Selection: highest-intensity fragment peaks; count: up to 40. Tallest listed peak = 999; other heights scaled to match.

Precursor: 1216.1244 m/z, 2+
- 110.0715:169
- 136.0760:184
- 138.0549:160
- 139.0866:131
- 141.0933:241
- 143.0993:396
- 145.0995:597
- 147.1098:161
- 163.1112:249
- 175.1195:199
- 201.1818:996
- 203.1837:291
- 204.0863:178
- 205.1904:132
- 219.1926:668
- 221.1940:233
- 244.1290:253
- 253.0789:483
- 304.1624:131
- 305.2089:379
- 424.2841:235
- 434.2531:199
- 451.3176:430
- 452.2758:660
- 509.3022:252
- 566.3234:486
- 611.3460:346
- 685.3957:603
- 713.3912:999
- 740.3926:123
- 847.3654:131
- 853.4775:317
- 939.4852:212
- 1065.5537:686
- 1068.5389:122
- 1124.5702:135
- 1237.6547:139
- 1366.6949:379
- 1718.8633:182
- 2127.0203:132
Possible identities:
  [iTRAQ8plex]-FGGFPEQGLEPDLEC[Carbamidomethyl]K[iTRAQ8plex] (0.99)
Modifications: an iTRAQ 8-plex tag on the N-terminus, carbamidomethylation on C15 and an iTRAQ 8-plex tag on K16; Molecular formula: C95[13C]14H167N25[15N]2O33S; Monoisotopic mass: 2430.2351 Da; Share of listed intensity explained: 48%; Termini: one end was not made by the enzyme; Residues whose order the peaks leave open: P5-E6, Q7-G8, P11-D12
Peak identities: 451.3176: y1; 611.3460: y2; 740.3926: y3; 853.4775: y4; 1065.5537: y6; 1718.8633: y12; 452.2758: b1; 509.3022: b2; 566.3234: b3; 713.3912: b4; 939.4852: b6; 1124.5702: b8; 1237.6547: b9; 1366.6949: b10; 424.2841: a1; 685.3957: a4

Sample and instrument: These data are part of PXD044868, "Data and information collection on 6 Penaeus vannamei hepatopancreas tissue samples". The sample analysed here came from Penaeus vannamei. Sample details: material: hepatopancreas; treatment: white spot syndrome virus infection; time: 12 h post infection. The protein sample was treated with trypsin for digestion. The data come from Q Exactive HF.